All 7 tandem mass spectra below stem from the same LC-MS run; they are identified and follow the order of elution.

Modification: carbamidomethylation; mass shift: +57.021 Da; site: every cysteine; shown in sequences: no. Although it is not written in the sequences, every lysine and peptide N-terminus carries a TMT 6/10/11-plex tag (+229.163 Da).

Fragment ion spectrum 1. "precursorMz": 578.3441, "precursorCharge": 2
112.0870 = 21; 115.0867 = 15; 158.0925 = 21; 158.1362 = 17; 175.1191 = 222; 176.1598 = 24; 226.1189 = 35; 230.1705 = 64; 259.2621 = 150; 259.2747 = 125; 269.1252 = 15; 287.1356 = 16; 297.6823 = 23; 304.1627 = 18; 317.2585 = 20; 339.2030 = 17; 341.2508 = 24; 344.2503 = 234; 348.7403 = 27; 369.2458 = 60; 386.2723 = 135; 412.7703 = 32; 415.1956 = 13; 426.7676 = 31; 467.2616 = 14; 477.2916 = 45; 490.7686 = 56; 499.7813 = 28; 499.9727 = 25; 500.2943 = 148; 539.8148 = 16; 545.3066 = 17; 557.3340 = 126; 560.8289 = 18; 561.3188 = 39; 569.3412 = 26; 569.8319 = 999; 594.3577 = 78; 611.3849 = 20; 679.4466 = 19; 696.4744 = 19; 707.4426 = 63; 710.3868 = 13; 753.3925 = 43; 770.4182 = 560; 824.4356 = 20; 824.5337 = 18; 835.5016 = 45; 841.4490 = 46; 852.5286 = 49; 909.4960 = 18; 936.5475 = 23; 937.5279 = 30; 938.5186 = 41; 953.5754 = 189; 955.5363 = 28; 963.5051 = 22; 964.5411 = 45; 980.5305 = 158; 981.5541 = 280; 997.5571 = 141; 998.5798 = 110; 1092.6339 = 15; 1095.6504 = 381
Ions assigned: {"175.1191": "y1 +R", "304.1627": "y2 +E", "545.3066": "y4 +LQ", "770.4182": "y6 +PQ", "386.2723": "b1 +R", "611.3849": "b3 +PQ", "852.5286": "b5 +LQ", "426.7676": "b5^2", "158.0925": "y1-NH3", "287.1356": "y2-NH3", "415.1956": "y3-NH3", "753.3925": "y6-NH3", "594.3577": "b3-NH3", "707.4426": "b4-NH3", "835.5016": "b5-NH3", "964.5411": "b6-NH3", "824.5337": "a5", "569.3412": "parent-H2O^2", "569.8319": "parent-NH3^2", "226.1189": "int. PQ", "339.2030": "int. PQL", "467.2616": "int. PQLQ", "112.0870": "R-NH3 immonium", "230.1705": "intact tag"}
Possible peptides:
1. RPQLQER	0.98
Mods: only the fixed ones
Mass error: +1.2 ppm

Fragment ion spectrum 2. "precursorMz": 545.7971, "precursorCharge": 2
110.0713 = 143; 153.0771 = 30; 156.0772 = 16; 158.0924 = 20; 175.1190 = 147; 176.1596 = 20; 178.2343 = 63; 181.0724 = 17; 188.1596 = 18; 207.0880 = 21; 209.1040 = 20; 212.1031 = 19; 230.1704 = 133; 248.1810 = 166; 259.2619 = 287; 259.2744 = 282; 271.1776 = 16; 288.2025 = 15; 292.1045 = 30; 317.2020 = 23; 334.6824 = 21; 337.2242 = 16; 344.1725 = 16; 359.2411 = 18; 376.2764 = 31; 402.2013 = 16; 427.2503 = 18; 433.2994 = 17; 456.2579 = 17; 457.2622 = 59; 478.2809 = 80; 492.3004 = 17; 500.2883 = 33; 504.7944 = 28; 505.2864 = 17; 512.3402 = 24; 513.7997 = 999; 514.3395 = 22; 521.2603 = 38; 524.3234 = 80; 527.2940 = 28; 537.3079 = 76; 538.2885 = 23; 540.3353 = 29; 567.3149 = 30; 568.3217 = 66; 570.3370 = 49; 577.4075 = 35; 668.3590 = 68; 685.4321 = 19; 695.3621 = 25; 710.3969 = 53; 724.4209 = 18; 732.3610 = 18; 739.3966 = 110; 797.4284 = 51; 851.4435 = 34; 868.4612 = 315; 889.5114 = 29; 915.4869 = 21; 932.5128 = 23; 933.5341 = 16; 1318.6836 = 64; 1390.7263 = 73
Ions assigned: {"175.1190": "y1 +R", "288.2025": "y2 +I", "359.2411": "y3 +A", "570.3370": "y5 +PN", "317.2020": "b1 +S", "521.2603": "b3 +GM[Oxidation]", "732.3610": "b5 +PN", "158.0924": "y1-NH3", "271.1776": "y2-NH3", "456.2579": "y4-NH3", "710.3969": "y7-CH4SO", "457.2622": "b3-CH4SO", "668.3590": "b5-CH4SO", "739.3966": "b6-CH4SO", "513.7997": "parent-CH4SO^2", "230.1704": "intact tag"}
Possible peptides:
1. SGM[Oxidation]PNAIR	0.90
Mods: oxidation on M3
Mass error: -0.7 ppm

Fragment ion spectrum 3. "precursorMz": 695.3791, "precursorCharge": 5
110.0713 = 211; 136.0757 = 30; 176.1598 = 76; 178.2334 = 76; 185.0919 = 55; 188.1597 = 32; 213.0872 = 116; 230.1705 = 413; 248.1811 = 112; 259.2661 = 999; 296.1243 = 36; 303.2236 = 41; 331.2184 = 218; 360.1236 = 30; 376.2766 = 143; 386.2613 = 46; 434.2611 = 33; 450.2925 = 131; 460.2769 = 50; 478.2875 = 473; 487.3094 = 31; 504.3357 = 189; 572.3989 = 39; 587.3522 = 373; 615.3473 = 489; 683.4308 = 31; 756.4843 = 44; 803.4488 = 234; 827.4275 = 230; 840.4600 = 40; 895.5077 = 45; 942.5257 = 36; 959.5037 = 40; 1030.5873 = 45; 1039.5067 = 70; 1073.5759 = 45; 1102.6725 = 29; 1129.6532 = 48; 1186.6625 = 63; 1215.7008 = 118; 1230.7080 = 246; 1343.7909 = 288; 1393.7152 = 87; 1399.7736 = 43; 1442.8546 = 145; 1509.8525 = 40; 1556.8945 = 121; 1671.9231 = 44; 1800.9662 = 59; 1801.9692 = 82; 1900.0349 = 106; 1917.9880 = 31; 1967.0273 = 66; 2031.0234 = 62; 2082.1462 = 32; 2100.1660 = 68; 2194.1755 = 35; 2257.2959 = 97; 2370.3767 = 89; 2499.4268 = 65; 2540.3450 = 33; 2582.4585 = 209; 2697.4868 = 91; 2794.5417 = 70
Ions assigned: {"376.2766": "y1 +K", "504.3357": "y2 +Q", "803.4488": "y5 +PSD", "1030.5873": "y7 +AR", "1129.6532": "y8 +V", "1230.7080": "y9 +T", "1343.7909": "y10 +L", "1442.8546": "y11 +V", "1556.8945": "y12 +N", "1671.9231": "y13 +D", "1800.9662": "y14 +E", "1900.0349": "y15 +V", "2257.2959": "y16 +K", "2370.3767": "y17 +I", "2499.4268": "y18 +E", "331.2184": "b1 +T", "478.2875": "b2 +F", "615.3473": "b3 +H", "827.4275": "b5 +PD", "1801.9692": "b11", "2031.0234": "b13 +DN", "487.3094": "y2-NH3", "942.5257": "y6-NH3", "2582.4585": "y19-CH4SO", "2697.4868": "y20-CH4SO", "2794.5417": "y21-CH4SO", "460.2769": "b2-H2O", "1039.5067": "b7-CH4SO", "1509.8525": "b9-CH4SO", "1967.0273": "b13-CH4SO", "303.2236": "a1", "450.2925": "a2", "587.3522": "a3", "185.0919": "int. PS", "213.0872": "int. PD", "360.1236": "int. PDM[Oxidation]", "959.5037": "int. PDM[Oxidation]EIK", "110.0713": "H immonium", "230.1705": "intact tag"}
Possible peptides:
1. TFHPDM[Oxidation]EIKVEDNVLTVARPSDQK	0.99
Mods: oxidation on M6
Mass error: -1.4 ppm

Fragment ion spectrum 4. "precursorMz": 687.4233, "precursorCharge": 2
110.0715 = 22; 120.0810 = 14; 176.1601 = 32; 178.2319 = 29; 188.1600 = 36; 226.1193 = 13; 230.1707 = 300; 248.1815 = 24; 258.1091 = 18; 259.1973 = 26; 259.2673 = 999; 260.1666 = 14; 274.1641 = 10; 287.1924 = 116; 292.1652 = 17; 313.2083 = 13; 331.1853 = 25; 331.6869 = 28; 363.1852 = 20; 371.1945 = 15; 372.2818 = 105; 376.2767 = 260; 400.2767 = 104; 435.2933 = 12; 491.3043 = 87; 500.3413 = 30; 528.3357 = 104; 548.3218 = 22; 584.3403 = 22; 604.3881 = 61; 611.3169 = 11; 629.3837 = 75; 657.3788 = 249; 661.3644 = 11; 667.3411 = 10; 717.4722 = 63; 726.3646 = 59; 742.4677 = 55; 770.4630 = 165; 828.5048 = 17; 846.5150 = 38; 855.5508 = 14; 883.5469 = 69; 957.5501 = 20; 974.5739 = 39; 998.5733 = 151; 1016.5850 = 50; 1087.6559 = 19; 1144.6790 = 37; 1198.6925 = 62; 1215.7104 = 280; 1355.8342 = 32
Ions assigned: {"376.2767": "y1 +K", "491.3043": "y2 +D", "604.3881": "y3 +I", "717.4722": "y4 +L", "846.5150": "y5 +E", "974.5739": "y6 +Q", "1087.6559": "y7 +I", "287.1924": "b1 +G", "400.2767": "b2 +I", "528.3357": "b3 +Q", "657.3788": "b4 +E", "770.4630": "b5 +L", "883.5469": "b6 +I", "998.5733": "b7 +D", "828.5048": "y5-H2O", "957.5501": "y6-NH3", "259.1973": "a1", "372.2818": "a2", "500.3413": "a3", "629.3837": "a4", "742.4677": "a5", "855.5508": "a6", "258.1091": "int. QE", "371.1945": "int. IQE", "230.1707": "intact tag"}
Possible peptides:
1. GIQELIDK	0.99
Mods: only the fixed ones
Mass error: -0.8 ppm

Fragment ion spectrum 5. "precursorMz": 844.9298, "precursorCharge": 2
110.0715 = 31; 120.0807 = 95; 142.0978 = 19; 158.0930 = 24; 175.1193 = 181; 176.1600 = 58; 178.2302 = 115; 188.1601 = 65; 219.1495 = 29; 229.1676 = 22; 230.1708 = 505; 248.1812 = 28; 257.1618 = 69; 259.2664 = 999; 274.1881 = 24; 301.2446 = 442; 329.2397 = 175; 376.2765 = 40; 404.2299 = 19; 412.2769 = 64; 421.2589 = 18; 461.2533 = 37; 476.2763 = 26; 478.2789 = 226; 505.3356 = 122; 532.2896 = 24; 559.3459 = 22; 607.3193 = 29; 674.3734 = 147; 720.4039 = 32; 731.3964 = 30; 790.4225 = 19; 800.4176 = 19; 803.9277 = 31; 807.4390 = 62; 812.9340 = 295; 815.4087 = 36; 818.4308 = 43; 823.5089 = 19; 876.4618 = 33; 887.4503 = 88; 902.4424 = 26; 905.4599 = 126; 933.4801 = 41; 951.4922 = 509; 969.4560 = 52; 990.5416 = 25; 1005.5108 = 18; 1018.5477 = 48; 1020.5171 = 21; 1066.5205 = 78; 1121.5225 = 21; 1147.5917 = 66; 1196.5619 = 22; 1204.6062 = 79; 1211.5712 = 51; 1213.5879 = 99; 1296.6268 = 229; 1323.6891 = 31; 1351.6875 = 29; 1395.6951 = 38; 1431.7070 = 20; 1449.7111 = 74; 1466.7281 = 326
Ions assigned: {"175.1193": "y1 +R", "274.1881": "y2 +V", "421.2589": "y3 +F", "478.2789": "y4 +G", "607.3193": "y5 +E", "720.4039": "y6 +I", "807.4390": "y7 +S", "951.4922": "y9 +GS", "1066.5205": "y10 +D", "1213.5879": "y11 +F", "329.2397": "b1 +V", "476.2763": "b2 +M[Oxidation]", "969.4560": "b7", "158.0930": "y1-NH3", "257.1618": "y2-NH3", "404.2299": "y3-NH3", "461.2533": "y4-NH3", "876.4618": "y8-H2O", "933.4801": "y9-H2O", "1196.5619": "y11-NH3", "1296.6268": "y12-CH4SO", "412.2769": "b2-CH4SO", "559.3459": "b3-CH4SO", "674.3734": "b4-CH4SO", "731.3964": "b5-CH4SO", "818.4308": "b6-CH4SO", "905.4599": "b7-CH4SO", "1018.5477": "b8-CH4SO", "1147.5917": "b9-CH4SO", "1204.6062": "b10-CH4SO", "301.2446": "a1", "812.9340": "parent-CH4SO^2", "120.0807": "F immonium", "230.1708": "intact tag"}
Possible peptides:
1. VM[Oxidation]FDGSSIEGFVR	0.99
Mods: oxidation on M2
Mass error: +0.5 ppm

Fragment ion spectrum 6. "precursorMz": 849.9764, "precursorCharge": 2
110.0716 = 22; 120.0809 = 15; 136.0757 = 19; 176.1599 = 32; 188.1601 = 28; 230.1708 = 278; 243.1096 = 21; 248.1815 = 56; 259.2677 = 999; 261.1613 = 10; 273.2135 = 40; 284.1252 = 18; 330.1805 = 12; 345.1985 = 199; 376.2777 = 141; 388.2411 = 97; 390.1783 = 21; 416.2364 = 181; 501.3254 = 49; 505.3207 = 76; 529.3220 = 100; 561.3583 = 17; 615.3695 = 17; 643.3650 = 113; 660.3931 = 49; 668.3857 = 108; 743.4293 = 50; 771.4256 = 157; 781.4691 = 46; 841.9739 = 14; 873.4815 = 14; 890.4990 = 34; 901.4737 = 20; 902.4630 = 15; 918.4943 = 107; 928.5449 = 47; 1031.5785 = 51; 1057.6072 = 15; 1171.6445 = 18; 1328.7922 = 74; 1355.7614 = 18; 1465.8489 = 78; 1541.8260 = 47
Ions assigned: {"376.2777": "y1 +K", "505.3207": "y2 +E", "668.3857": "y3 +Y", "781.4691": "y4 +L", "928.5449": "y5 +F", "345.1985": "b1 +D", "416.2364": "b2 +A", "529.3220": "b3 +L", "643.3650": "b4 +N", "771.4256": "b5 +Q", "918.4943": "b6 +F", "1031.5785": "b7 +L", "901.4737": "b6-NH3", "388.2411": "a2", "501.3254": "a3", "615.3695": "a4", "743.4293": "a5", "890.4990": "a6", "243.1096": "int. NQ", "261.1613": "int. FL", "390.1783": "int. NQF", "120.0809": "F immonium", "136.0757": "Y immonium", "230.1708": "intact tag"}
Possible peptides:
1. DALNQFLYEK	0.99
Mods: only the fixed ones
Mass error: -0.7 ppm

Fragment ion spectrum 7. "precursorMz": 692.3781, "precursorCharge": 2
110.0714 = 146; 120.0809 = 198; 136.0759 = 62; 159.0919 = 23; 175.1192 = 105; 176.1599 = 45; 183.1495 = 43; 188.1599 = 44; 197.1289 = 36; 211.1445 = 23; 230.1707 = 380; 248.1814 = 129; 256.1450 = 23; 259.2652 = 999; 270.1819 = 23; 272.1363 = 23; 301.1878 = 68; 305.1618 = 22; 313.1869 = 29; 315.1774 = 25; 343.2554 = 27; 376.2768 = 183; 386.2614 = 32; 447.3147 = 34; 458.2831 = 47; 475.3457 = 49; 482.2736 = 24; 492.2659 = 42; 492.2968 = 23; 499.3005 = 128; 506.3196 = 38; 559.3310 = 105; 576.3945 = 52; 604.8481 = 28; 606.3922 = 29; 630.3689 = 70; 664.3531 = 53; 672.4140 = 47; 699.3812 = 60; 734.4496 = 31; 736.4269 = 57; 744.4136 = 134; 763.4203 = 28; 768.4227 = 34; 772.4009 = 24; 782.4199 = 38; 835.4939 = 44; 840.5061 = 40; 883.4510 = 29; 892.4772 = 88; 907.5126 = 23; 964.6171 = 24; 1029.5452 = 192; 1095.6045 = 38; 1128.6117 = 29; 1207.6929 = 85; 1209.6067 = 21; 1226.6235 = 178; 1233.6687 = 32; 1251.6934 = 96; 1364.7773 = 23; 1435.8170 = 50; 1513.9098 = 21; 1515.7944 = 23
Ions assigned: {"175.1192": "y1 +R", "492.2968": "y4 +VAF", "492.2659": "b2 +FD", "664.3531": "b4 +AT", "763.4203": "b5 +V", "305.1618": "y2-NH3", "120.0809": "F immonium", "230.1707": "intact tag"}
Possible peptides:
1. FDATVEVAFR	0.90
Mods: only the fixed ones
Mass error: +1.4 ppm

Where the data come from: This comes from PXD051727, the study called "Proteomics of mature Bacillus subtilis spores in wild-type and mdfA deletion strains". The sample was prepared from Bacillus subtilis PY79. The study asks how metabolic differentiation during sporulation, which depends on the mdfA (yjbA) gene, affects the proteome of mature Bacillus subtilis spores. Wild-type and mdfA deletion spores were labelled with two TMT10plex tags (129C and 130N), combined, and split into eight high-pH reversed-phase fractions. Sample details: strain: PY79; material: mature spores; extract: high pH reversed-phase peptide fraction; fraction: 4. The digesting enzyme was trypsin. The measurements were made on Orbitrap Fusion.